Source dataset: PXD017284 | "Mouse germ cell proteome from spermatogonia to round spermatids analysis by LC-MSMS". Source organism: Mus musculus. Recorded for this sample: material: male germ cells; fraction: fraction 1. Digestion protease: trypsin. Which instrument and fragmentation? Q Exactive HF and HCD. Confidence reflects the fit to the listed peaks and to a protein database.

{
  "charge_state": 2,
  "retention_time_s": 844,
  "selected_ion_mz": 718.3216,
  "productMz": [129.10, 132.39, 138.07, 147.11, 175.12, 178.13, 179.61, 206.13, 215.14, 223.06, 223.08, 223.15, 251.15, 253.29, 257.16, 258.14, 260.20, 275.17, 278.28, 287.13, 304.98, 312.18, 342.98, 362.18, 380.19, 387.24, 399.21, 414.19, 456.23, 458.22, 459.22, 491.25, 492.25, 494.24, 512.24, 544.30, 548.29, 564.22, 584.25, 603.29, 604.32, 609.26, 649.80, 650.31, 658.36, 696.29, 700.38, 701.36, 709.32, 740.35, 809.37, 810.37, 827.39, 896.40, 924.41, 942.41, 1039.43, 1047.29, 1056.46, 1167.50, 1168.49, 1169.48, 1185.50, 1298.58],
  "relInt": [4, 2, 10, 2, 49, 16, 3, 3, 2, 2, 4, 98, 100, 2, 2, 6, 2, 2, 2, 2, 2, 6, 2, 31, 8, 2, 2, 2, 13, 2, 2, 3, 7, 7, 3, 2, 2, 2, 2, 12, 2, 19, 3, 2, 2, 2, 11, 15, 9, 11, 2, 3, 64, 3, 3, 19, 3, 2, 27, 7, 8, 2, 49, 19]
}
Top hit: HLENN[+0.9840]SHFGSHR (99%)
Modifications: deamidation on N5; Calculated monoisotopic mass: 1434.6389 Da; Explained intensity: 81%; Bond coverage: 11 of 11; Protein match: ATP-dependent RNA helicase A (Dhx9, O70133); Location: 671-682; Species: Mus musculus; Observed mass: 1434.629 Da
Assigned peaks:
175.12	y1
223.15	a2
251.15	b2
312.18	y2
362.18	b3-H2O
380.19	b3
399.21	y3
414.19	y7++
456.23	y4
494.24	b4
584.25	y10-H2O++
603.29	y5
609.26	b5
649.80	y11++
696.29	b6
709.32	parent-H2O++
740.35	y6
809.37	y7-H2O
827.39	y7
924.41	y8-H2O
942.41	y8
1039.43	y9-NH3
1056.46	y9
1167.50	y10-H2O
1168.49	y10-H2O isotope
1185.50	y10
1298.58	y11